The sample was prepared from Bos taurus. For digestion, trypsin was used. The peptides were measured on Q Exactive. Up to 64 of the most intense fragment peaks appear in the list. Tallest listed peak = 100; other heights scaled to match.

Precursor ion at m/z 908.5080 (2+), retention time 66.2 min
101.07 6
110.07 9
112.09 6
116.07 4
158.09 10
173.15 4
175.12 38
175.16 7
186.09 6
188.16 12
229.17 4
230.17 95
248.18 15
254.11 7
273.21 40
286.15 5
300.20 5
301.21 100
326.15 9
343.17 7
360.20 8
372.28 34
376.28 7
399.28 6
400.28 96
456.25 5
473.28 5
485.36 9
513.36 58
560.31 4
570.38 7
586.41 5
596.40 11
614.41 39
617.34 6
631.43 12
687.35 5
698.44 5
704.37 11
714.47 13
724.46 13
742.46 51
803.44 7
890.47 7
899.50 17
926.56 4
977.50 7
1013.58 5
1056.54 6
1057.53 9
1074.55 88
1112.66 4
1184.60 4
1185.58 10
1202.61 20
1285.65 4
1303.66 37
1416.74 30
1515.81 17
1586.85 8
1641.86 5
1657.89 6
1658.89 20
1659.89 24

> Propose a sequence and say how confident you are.
(+229.16)-AVLTQPSSVSGSLGQR
Probability: 0.99
Also possible: nothing close

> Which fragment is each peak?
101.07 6 Q immonium
110.07 9 ?
112.09 6 R-NH3 immonium
116.07 4 ?
158.09 10 y1-NH3
173.15 4 ?
175.12 38 y1
175.16 7 ?
186.09 6 internal GQ
188.16 12 ?
229.17 4 ?
230.17 95 cleaved tag
248.18 15 ?
254.11 7 ?
273.21 40 a1
286.15 5 y2-NH3
300.20 5 ?
301.21 100 b1
326.15 9 ?
343.17 7 ?
360.20 8 y3
372.28 34 a2
376.28 7 ?
399.28 6 ?
400.28 96 b2
456.25 5 y4-NH3
473.28 5 y4
485.36 9 a3
513.36 58 b3
560.31 4 y5
570.38 7 ?
586.41 5 a4
596.40 11 b4-H2O
614.41 39 b4
617.34 6 y6
631.43 12 ?
687.35 5 y7-NH3
698.44 5 ?
704.37 11 y7
714.47 13 a5
724.46 13 b5-H2O
742.46 51 b5
803.44 7 y8
890.47 7 y9
899.50 17 parent-H2O++
926.56 4 b7
977.50 7 y10
1013.58 5 b8
1056.54 6 y11-H2O
1057.53 9 y11-NH3
1074.55 88 y11
1112.66 4 b9
1184.60 4 y12-H2O
1185.58 10 y12-NH3
1202.61 20 y12
1285.65 4 y13-H2O
1303.66 37 y13
1416.74 30 y14
1515.81 17 y15
1586.85 8 ?
1641.86 5 ?
1657.89 6 ?
1658.89 20 ?
1659.89 24 ?

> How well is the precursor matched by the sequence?
With a calculated m/z of 908.5099, the error comes to -2.1 ppm.

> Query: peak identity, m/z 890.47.
The ion y9 gives the peak at m/z 890.47; it corresponds to the last 9 residues (SVSGSLGQR), charge 1+.

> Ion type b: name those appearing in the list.
b1, b2, b3, b4, b5, b7, b8 and b9.

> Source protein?
IGLL1 protein (IGLL1, A4IFI0), residues 21 to 36 (not unique: other genes encoding it, 63).